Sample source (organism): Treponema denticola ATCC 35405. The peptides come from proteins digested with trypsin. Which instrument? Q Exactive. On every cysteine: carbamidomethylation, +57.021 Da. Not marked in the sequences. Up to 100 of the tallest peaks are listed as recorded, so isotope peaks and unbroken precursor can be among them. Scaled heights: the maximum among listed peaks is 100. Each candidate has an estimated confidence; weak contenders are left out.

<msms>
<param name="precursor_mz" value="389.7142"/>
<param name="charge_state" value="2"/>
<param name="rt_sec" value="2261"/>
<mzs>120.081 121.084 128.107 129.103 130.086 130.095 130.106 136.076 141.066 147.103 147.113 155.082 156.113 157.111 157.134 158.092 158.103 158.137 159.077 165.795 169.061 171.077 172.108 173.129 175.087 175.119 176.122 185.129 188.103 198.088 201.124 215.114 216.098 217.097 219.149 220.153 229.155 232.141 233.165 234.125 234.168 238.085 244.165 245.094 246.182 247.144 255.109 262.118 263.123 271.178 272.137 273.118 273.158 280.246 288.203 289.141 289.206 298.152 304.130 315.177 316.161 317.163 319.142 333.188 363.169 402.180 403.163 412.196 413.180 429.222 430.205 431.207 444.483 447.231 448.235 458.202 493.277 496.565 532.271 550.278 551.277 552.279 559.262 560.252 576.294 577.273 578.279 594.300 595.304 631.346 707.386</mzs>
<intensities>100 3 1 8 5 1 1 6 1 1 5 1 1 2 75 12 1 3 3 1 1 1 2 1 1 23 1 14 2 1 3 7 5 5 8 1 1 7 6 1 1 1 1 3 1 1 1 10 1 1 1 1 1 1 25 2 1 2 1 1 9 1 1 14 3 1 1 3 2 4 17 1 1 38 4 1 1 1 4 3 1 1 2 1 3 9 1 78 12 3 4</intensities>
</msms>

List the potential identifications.
ALFNTGR
P(correct): 99%

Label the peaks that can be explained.
175.119 [y1+]; 232.141 [y2+]; 333.188 [y3+]; 447.231 [y4+]; 594.300 [y5+]; 707.386 [y6+]; 185.129 [b2+]; 158.092 [y1-NH3+]; 215.114 [y2-NH3+]; 315.177 [y3-H2O+]; 316.161 [y3-NH3+]; 429.222 [y4-H2O+]; 430.205 [y4-NH3+]; 576.294 [y5-H2O+]; 577.273 [y5-NH3+]; 289.141 [y5-NH3++]; 157.134 [a2+]; 141.066 [internal-TG-H2O]; 159.077 [internal-TG]; 188.103 [internal-NT-CO]; 198.088 [internal-NT-H2O]; 216.098 [internal-NT]; 234.125 [internal-FN-CO]; 255.109 [internal-NTG-H2O]; 262.118 [internal-FN]; 273.118 [internal-NTG]; 363.169 [internal-FNT]; 120.081 [immonium F]; 121.084 [immonium F 13C]; 158.137 [a2+ 13C]; 176.122 [y1+ 13C]; 263.123 [internal-FN 13C]; 317.163 [y3-NH3+ 13C]; 431.207 [y4-NH3+ 13C]; 448.235 [y4+ 13C]; 578.279 [y5-NH3+ 13C]; 595.304 [y5+ 13C]

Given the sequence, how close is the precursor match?
Calculated m/z: 389.7139; error: +0.7 ppm.

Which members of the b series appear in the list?
b2.